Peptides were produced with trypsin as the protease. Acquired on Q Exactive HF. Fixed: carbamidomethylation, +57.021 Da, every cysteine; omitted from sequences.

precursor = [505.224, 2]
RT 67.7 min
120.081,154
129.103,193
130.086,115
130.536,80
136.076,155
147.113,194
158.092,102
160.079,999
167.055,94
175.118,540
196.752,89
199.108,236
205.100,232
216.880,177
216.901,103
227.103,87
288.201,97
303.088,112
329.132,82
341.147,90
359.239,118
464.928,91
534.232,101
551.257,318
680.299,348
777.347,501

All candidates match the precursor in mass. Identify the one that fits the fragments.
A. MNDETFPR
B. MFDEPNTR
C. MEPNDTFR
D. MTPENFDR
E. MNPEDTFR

The answer is D.

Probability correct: 98%
Fragment assignments: 175.12 [y1], 551.26 [y4], 680.30 [y5], 777.35 [y6], 158.09 [y1-NH3], 534.23 [y4-NH3], 205.10 [a2], 199.11 [int TP], 227.10 [int PE], 341.15 [int PEN], 120.08 [immonium F]